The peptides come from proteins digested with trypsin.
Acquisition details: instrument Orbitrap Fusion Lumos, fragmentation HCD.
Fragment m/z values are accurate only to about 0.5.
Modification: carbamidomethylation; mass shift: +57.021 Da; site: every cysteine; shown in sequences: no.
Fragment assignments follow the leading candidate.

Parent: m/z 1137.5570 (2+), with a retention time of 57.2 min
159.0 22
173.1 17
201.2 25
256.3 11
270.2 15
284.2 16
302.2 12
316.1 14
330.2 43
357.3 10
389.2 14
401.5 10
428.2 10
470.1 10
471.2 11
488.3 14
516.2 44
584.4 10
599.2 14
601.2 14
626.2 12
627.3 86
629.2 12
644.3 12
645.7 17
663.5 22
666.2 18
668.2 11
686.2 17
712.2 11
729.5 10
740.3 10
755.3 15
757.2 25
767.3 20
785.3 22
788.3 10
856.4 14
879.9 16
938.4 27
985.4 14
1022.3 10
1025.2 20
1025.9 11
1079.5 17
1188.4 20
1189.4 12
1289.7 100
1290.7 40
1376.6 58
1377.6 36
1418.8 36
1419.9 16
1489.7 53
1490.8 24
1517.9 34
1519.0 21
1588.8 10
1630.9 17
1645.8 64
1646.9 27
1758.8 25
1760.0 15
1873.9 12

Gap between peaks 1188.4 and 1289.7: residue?
A residue mass of 101.0, that of threonine (T), matches the observed gap of 101.3.

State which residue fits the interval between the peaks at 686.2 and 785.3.
The spacing comes out at 99.1. That corresponds to valine (V), residue mass 99.1.

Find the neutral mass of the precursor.
2273.099 Da; that is (m/z − 1.00728) times 2.

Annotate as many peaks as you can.
389.2 [y3], 740.3 [y6], 1025.2 [y9], 1188.4 [y10], 1289.7 [y11], 645.7 [y11++], 1376.6 [y12], 1489.7 [y13], 1588.8 [y14], 1645.8 [y15], 1758.8 [y16], 879.9 [y16++], 201.2 [b2], 330.2 [b3], 516.2 [b4], 629.2 [b5], 686.2 [b6], 785.3 [b7], 985.4 [b9], 668.2 [b6-H2O], 767.3 [b7-H2O], 173.1 [a2], 302.2 [a3], 488.3 [a4], 601.2 [a5], 159.0 [W immonium], 1189.4 [y10 M+1], 1290.7 [y11 M+1], 1377.6 [y12 M+1], 1490.8 [y13 M+1], 1646.9 [y15 M+1], 1760.0 [y16 M+1]

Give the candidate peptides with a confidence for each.
SLEWIGVISTYNGNTSYNQK
Posterior probability: 99%
Runners-up: none in contention

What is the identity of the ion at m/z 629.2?
mz=629.2; ion=b5; description=the first 5 residues (SLEWI), charge 1+

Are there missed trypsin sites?
No, none.